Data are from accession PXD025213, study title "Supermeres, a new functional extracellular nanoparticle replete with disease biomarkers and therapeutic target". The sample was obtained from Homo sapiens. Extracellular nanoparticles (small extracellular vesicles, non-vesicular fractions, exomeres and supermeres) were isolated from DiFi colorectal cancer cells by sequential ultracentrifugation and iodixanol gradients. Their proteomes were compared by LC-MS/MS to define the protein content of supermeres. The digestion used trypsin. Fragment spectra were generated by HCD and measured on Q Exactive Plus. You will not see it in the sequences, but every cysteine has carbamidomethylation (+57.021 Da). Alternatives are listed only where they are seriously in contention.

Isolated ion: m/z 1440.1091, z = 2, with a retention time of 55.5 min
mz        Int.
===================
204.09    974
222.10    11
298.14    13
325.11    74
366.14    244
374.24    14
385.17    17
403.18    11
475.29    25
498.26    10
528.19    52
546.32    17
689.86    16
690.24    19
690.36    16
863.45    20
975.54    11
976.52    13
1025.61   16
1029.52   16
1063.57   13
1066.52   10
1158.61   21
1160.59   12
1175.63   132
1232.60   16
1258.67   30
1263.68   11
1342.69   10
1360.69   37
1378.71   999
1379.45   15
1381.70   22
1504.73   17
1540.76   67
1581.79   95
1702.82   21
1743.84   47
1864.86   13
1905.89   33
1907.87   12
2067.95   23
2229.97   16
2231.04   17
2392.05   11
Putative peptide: DSLSIN[Glycan:HexNAc2Hex8]ATNIK isolated at M+1
Probability: 90%
Mods: an N-glycan of composition HexNAc2Hex8 on N6
Chemical formula: C113H192N16O69
Explained intensity: 84%
Backbone bonds with an ion: 5 of 10
Taxon: Homo sapiens
Assignments: HexNAc = 204.09; b3-H2O = 298.14; HexHexNAc = 366.14; y3 = 374.24; b4-H2O = 385.17; b4 = 403.18; y4 = 475.29; b5-H2O = 498.26; Hex2HexNAc = 528.19; y5 = 546.32; Y1^2 = 689.86; Y1^2 M+1 = 690.36; b10 = 1029.52; Y0 = 1175.63; Y1 = 1378.71; Y2 = 1581.79; Y3 = 1743.84; Y4 = 1905.89; Y5 = 2067.95